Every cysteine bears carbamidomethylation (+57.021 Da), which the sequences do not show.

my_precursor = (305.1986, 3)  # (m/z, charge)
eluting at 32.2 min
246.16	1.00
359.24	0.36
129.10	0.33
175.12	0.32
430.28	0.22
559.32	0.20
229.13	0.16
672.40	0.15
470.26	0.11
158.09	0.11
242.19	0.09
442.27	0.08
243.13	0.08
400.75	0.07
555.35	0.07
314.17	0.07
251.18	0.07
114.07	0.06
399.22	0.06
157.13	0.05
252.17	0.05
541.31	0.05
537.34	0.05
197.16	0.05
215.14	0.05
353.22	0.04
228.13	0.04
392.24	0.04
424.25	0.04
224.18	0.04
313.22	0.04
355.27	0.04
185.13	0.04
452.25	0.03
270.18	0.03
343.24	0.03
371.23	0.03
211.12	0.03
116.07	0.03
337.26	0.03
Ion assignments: 175.12 is y1 +R, 246.16 is y2 +A, 359.24 is y3 +I, 430.28 is y4 +A, 559.32 is y5 +E, 672.40 is y6 +L, 400.75 is y7++ +K, 242.19 is b2 +LK, 355.27 is b3 +L, 555.35 is b5 +EA, 158.09 is y1-NH3, 229.13 is y2-NH3, 541.31 is y5-H2O, 392.24 is y7-NH3++, 224.18 is b2-H2O, 337.26 is b3-H2O, 537.34 is b5-H2O, 157.13 is internal AI-CO, 185.13 is internal AI, 215.14 is internal LE-CO, 243.13 is internal LE, 314.17 is internal LEA, 353.22 is internal KLE-H2O, 371.23 is internal KLE, 442.27 is internal KLEA
Proposed peptide: LKLEAIAR
Match probability: 99%
PTMs: none
Monoisotopic mass: 912.5757 Da
Cleavages seen: 7 of 7
Protein match: GA-binding protein subunit beta-2 (GABPB2, Q8TAK5)
Taxon: Homo sapiens
Neutral mass: 912.574 Da

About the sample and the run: The biological source of the sample is Homo sapiens. Digestion: trypsin. Fragmentation by HCD.